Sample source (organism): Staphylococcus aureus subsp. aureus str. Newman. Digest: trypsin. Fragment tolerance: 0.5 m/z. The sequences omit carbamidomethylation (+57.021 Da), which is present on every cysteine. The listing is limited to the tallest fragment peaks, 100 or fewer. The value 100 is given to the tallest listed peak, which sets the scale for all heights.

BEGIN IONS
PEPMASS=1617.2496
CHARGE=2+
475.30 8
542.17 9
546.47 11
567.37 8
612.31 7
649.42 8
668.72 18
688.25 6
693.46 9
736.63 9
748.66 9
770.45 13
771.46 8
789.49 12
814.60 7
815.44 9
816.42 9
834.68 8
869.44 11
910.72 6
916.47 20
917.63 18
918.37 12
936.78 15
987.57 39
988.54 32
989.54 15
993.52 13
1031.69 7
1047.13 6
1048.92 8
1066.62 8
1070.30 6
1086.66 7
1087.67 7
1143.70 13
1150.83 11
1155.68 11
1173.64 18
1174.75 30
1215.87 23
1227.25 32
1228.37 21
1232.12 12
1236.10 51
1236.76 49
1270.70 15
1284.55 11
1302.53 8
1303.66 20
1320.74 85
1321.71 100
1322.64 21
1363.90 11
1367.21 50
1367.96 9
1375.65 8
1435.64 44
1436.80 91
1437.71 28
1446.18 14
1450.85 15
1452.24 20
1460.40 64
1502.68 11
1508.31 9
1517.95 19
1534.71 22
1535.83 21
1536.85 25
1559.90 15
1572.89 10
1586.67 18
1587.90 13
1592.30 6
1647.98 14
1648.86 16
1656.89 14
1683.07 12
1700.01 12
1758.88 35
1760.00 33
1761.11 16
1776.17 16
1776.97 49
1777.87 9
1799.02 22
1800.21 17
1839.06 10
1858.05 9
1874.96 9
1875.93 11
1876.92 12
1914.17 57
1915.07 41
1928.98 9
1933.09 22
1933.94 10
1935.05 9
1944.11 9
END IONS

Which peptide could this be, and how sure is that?
VTDADFDSK[+8.0142]VESGVQLVDFWATWCGPCK[+8.0142] (confidence 99%)

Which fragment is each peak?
{"1320.74": "y(10)", "1914.17": "b(18)", "1435.64": "y(11)", "1915.07": "b(18) iso1", "987.57": "y(8) or b(9)", "1215.87": "b(11)", "1534.71": "y(12)", "1799.02": "b(17)", "1535.83": "y(12) iso1", "916.47": "y(7)", "1586.67": "b(15)", "1173.64": "y(9)", "1800.21": "b(17) iso1", "1776.17": "y(14)", "1648.86": "y(13) iso1", "1647.98": "y(13)", "1700.01": "b(16)", "1875.93": "y(15) iso1", "1155.68": "y(9)-H2O", "1858.05": "y(15)-NH3", "815.44": "y(6)", "1874.96": "y(15)", "649.42": "b(6)", "1086.66": "b(10)", "612.31": "y(5)-NH3"}